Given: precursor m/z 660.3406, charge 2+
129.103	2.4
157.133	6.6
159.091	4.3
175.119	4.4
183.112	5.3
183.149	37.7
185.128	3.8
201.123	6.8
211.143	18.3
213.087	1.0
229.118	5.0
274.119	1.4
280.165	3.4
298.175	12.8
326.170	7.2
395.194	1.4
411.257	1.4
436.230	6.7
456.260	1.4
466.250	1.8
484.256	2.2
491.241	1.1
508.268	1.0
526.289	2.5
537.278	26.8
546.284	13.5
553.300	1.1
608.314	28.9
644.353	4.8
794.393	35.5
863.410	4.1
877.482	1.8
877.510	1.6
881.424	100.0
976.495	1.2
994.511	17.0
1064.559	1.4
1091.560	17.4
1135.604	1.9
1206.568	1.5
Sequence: LDPLSWATGGFR
Certainty: firm
Other candidates: none
Modifications: none
Molecular formula: C61H90N16O17
Calculated mass: 1318.6670 Da
Precursor mass error: -0.3 ppm
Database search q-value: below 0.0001
Precursor neutral mass: 1318.667 Da
What each peak is: {"159.091": "W immonium", "175.119": "y1", "183.149": "internal PL-CO", "201.123": "a2", "211.143": "internal PL", "213.087": "internal DP", "229.118": "b2", "274.119": "internal SW", "298.175": "a3", "326.170": "b3", "436.230": "y4", "484.256": "internal PLSW", "526.289": "b5", "537.278": "y5", "546.284": "y10²⁺", "608.314": "y6", "794.393": "y7", "863.410": "y8-H2O", "881.424": "y8", "976.495": "y9-H2O", "994.511": "y9", "1091.560": "y10"}

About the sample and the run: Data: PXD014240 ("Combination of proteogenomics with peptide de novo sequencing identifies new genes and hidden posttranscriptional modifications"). Sample source (organism): Sordaria macrospora. Experimental condition: strain: R19027 (wild type); genotype: wild type; genome: PRJNA391581; material: mycelium; time: 7 days; medium: BMM liquid medium; method: trypsin digestion, pH 8. The proteins were cleaved with trypsin.